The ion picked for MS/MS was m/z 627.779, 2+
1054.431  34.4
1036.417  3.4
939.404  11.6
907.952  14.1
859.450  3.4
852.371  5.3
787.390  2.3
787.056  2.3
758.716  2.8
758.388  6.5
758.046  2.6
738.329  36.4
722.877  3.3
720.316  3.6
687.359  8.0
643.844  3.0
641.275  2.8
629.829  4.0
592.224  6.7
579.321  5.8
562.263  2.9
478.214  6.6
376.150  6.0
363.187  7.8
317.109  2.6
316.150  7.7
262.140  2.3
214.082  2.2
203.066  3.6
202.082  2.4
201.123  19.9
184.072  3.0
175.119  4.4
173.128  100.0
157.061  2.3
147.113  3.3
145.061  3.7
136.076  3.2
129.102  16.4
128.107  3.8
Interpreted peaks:
147.11: y1
262.14: y2
363.19: y3
478.21: y4
641.28: y5
738.33: y6
852.37: y7
939.40: y8
1054.43: y9
201.12: b2
316.15: b3
129.10: y1-H2O
720.32: y6-H2O
1036.42: y9-H2O
173.13: a2
184.07: SN-H2O internal
202.08: SN internal
203.07: DS internal
317.11: DSN internal
376.15: PYD internal
592.22: PYDTD internal
136.08: immonium Y
Proposed peptide: SIDSNPYDTDK (99%)
PTMs: none
Chemical formula: C52H79N13O23
Monoisotopic mass: 1253.5412 Da
Intensity explained: 79%
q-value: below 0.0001
Species: Homo sapiens
Neutral mass: 1253.543 Da
Order not shown by the fragments: S1-I2

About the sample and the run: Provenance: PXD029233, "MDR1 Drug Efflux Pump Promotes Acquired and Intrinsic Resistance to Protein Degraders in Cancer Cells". The sample under study is from Homo sapiens. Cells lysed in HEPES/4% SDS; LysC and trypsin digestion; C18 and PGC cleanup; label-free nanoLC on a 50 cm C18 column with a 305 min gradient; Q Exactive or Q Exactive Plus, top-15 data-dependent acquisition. Sample details: strain: SUM159; material: cancer cells; resistance: MZ1-resistant; extract: total proteome. enzyme=trypsin. The fragments were produced by HCD.